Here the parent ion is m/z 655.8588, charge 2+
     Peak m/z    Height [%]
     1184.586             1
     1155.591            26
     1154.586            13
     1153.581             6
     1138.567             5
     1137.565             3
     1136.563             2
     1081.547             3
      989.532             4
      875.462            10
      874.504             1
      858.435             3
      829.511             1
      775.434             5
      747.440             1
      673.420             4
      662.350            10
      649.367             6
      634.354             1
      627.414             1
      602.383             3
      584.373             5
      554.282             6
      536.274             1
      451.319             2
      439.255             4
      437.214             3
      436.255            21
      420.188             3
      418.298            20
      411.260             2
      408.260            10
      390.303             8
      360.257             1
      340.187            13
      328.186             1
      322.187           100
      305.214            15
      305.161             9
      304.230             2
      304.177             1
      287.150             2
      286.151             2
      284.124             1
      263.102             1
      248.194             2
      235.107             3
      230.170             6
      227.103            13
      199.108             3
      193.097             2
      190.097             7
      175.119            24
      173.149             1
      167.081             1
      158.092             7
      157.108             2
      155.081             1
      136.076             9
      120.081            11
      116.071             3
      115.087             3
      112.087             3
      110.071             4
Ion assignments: imm. R-NH3 = 112.087; imm. F = 120.081; y1-H2O = 157.108; y1-NH3 = 158.092; y1 = 175.119; int(PE-CO) = 199.108; int(PE) = 227.103; int(DF-CO) = 235.107; int(DF) = 263.102; y2-H2O = 304.177; y2-NH3 = 305.161; tag ion = 305.214; y2 = 322.187; int(LVD) = 328.186; int(PEL) = 340.187; a1 = 408.260; y3-NH3 = 420.188; b1 = 436.255; y3 = 437.214; int(PELV) = 439.255; int(PELVD) = 554.282; a3 = 634.354; y5 = 649.367; b3 = 662.350; a4 = 747.440; b4 = 775.434; y7-NH3 = 858.435; b5 = 874.504; y7 = 875.462; b6 = 989.532
Candidate: (tmtpro)-MPELVDFR (very high)
Mods: a TMTpro tag on the N-terminus | Elemental formula: C53[13C]7H96N12[15N]2O16S | Explained intensity: 66% | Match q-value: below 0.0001 | Protein match: Long-chain-fatty-acid--CoA ligase 1 (ACSL1, P33121) | Location: 12-19 | Taxon: Homo sapiens | Order not fixed by the main ion series: P2-E3

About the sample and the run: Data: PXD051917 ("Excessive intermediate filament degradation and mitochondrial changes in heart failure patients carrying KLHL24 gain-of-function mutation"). Sample origin: Homo sapiens. Enzyme used for proteolysis: trypsin. Spectra from Orbitrap Exploris 480, fragmentation method HCD.